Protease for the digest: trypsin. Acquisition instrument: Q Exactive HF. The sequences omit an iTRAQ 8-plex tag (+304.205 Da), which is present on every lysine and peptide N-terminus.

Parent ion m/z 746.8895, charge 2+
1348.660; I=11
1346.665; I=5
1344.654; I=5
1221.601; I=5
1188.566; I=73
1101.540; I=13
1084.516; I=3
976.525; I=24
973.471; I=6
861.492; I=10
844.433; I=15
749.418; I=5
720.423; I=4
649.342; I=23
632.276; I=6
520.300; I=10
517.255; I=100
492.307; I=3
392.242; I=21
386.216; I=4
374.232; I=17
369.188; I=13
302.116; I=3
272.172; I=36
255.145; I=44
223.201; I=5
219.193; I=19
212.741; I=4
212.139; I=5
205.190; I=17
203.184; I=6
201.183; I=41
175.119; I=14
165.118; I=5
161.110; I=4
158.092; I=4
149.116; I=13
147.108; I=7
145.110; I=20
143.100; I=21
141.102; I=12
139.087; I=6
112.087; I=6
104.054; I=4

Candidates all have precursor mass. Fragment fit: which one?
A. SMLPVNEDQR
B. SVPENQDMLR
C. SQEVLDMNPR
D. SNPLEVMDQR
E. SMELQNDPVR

C
Per candidate, the matched b and y ions number 3 for A, 3 for B, 14 for C, 3 for D and 3 for E.

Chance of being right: 99%
Fragment matches: 175.119 y1 +R | 272.172 y2 +P | 386.216 y3 +N | 517.255 y4 +M | 632.276 y5 +D | 844.433 y7 +VL | 973.471 y8 +E | 1101.540 y9 +Q | 392.242 b1 +S | 520.300 b2 +Q | 649.342 b3 +E | 861.492 b5 +VL | 976.525 b6 +D | 1221.601 b8 +MN | 158.092 y1-NH3 | 255.145 y2-NH3 | 369.188 y3-NH3 | 1084.516 y9-NH3 | 492.307 a2 | 104.054 imm(M) | 112.087 imm(R-NH3)